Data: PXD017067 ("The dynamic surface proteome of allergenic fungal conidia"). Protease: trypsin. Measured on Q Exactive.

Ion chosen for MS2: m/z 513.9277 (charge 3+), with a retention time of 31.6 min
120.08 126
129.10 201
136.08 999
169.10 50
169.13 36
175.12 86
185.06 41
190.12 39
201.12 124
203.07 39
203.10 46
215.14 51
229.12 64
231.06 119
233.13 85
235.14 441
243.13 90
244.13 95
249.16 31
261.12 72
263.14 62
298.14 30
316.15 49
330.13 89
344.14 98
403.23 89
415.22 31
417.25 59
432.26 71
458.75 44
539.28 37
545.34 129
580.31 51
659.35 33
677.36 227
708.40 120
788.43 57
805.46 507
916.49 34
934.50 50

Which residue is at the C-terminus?
Lysine [K].

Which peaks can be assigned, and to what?
129.10 y1-H2O+; 136.08 imm(Y); 201.12 DL-CO internal; 203.07 DD-CO internal; 215.14 LE-CO internal; 229.12 DL internal; 231.06 DD internal; 233.13 PY-CO internal; 235.14 a2+; 243.13 LE internal; 261.12 PY internal; 263.14 b2+; 330.13 VDD internal; 344.14 DDL internal; 403.23 y6++; 432.26 y3+; 458.75 y7-H2O++; 545.34 y4+; 659.35 PYIER internal; 708.40 y5+; 788.43 y6-NH3+; 805.46 y6+; 916.49 y7-H2O+; 934.50 y7+

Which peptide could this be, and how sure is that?
YVDDLEPYIERK (99%)

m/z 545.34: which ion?
The signal at m/z 545.34 corresponds to y4+, namely the last 4 residues (IERK), charge 1+.

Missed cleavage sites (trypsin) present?
1, located after R11.

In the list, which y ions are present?
y3, y4, y5, y6 and y7.

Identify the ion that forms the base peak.
It is imm(Y) at m/z 136.08: the immonium ion of tyrosine.